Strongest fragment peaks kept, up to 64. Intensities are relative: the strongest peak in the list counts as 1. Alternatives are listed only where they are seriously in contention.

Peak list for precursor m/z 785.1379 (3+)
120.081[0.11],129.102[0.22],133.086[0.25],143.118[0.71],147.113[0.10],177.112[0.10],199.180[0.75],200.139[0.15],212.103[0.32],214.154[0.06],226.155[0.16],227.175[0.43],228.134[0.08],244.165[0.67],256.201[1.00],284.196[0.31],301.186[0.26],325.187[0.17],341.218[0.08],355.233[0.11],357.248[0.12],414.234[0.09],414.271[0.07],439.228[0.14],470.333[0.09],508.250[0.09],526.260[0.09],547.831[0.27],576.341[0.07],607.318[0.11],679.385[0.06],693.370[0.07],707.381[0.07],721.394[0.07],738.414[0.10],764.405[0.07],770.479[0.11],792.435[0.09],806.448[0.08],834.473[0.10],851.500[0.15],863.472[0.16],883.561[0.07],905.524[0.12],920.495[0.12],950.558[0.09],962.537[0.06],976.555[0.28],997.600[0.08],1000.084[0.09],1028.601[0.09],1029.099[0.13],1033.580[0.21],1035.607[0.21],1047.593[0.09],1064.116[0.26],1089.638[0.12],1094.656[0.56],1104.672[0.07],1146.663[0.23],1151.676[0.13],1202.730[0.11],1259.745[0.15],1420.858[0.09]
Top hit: LLAGVTIAH[Carbamidomethyl]GGVIPNINSVLLPK [more likely than not]
Neutral mass: 2352.392 Da
Fragment matches:
ion	m/z
y1-H2O	129.102
y1	147.113
a2	199.180
y2-H2O	226.155
b2	227.175
int. AGV	228.134
y2	244.165
int. IPN	325.187
int. LAGV	341.218
b4	355.233
y3	357.248
int. INSV	414.234
int. PNIN	439.228
y4	470.333
int. PNINS	526.260
y10++	547.831
y7	770.479
y8	883.561
y18++	950.558
y9	997.600
y19++	1000.084
y20++	1028.601
y20++ isotope	1029.099
b11	1047.593
y21++	1064.116
y10	1094.656
b12	1146.663
b13	1259.745
y14	1420.858

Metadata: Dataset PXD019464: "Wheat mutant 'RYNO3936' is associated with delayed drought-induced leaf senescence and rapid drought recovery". Species sampled: Triticum aestivum. Conditions of this sample: material: leaf. The peptides result from digestion with trypsin. The spectra were recorded on Orbitrap Fusion.